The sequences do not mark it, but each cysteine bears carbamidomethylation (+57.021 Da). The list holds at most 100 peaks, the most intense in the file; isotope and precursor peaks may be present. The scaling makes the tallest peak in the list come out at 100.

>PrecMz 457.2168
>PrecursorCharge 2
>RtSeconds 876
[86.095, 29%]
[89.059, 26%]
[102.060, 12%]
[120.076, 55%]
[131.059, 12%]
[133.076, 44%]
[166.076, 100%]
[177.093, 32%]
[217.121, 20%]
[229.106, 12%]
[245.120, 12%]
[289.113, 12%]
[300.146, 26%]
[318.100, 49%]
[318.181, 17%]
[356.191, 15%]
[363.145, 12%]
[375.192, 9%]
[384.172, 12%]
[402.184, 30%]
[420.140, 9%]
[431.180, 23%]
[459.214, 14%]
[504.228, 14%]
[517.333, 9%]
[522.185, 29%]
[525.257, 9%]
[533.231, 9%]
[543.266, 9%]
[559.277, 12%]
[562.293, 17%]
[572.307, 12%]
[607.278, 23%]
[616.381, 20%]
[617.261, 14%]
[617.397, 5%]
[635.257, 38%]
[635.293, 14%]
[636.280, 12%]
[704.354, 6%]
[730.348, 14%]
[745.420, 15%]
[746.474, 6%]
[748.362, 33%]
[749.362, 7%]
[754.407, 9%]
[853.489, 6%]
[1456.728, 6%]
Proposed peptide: GFIGEMIF, probability 99%
From protein: Tryptophan synthase alpha chain (trpA, A0AAX0RKF4); Position in protein: 255-262; Taxon: Helicobacter pylori; Residues the ladder does not order: G1-I3
Assigned peaks: immonium L/I at 86.095, b3 at 318.181, b4 at 375.192, b5 at 504.228, a6 at 607.278, b6-H2O at 617.261, b6 at 635.293, b7-H2O at 730.348, b7 at 748.362, b7 M+1 at 749.362

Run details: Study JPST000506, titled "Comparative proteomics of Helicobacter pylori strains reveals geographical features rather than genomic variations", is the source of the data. Sample conditions: organism: Helicobacter pylori. The protease here was trypsin.